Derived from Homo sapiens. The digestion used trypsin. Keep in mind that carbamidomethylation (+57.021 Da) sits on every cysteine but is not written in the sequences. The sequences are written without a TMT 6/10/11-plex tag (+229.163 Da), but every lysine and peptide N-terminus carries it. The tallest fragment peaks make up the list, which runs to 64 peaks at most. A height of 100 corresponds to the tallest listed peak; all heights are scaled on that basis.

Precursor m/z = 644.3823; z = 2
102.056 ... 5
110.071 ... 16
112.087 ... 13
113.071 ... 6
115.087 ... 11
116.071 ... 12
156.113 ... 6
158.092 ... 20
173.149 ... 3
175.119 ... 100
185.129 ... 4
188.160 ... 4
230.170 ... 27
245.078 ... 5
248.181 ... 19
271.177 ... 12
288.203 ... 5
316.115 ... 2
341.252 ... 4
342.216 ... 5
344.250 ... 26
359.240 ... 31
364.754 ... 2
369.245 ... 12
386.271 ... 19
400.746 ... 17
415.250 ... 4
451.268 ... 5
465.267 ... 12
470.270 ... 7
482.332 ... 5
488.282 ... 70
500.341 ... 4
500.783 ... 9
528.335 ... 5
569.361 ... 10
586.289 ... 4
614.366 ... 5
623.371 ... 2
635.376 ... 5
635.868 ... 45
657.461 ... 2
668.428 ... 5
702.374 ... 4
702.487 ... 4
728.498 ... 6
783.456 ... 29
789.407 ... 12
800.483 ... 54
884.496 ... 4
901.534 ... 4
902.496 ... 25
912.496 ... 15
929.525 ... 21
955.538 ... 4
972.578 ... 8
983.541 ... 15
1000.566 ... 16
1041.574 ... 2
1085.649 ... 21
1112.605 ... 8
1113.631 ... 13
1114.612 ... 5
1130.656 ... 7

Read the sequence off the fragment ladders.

The 2+ precursor ion, m/z 644.3823, has neutral mass 1286.750 Da.

With water plus a proton (19.018) as the starting point, the y ladder from the C-terminus reads:
y1 175.119: +156.101 = R
y2 288.203: +113.084 = L/I
y3 359.240: +71.037 = A
y4 488.282: +129.042 = E
y6 702.374: +214.092 = maybe D + V; order not shown
y7 789.407: +87.033 = S
y8 902.496: +113.089 = L/I
From the last y ion to the intact peptide (MH+): 385.26 = R with the terminal +229.16

b series | from N-terminus | start H+ (1.007):
b1 386.271: +385.264 = R with the terminal +229.16
b ion 800.483: +414.212 = a gap, not read here
b ion 929.525: +129.042 = E
b ion 1000.566: +71.041 = A
Final b -> MH+ less water: 269.18 = maybe L/I + R; order not shown

Result: RLS[214.092 Da]EALR, incomplete where a mass is shown. Each L may be isoleucine.

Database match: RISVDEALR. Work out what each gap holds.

Gap 214.092 -> VD (214.095)
Total: 1286.751 Da calculated, 1286.750 Da from the precursor.

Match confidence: 0.99
Peak labels: 175.119 = y1+, 488.282 = y4+, 800.483 = b5+, 635.868 = precursor-NH3++, 359.240 = y3+, 783.456 = b5-NH3+, 230.170 = whole tag, 902.496 = y8+, 929.525 = b6+, 158.092 = y1-NH3+, 386.271 = b1+, 400.746 = b5++, 1000.566 = b7+, 912.496 = b6-NH3+, 983.541 = b7-NH3+, 112.087 = imm(R-NH3), 465.267 = b6++, 789.407 = y7+, 271.177 = y2-NH3+, 569.361 = b3-NH3+, 500.783 = b7++, 470.270 = y4-H2O+, 635.376 = precursor-H2O++, 482.332 = b2-NH3+, 668.428 = b4-NH3+, 102.056 = imm(E), 288.203 = y2+, 342.216 = y3-NH3+, 245.078 = internal DE, 185.129 = internal AL, 901.534 = a6+, 702.374 = y6+, 586.289 = y5-NH3+, 316.115 = internal DEA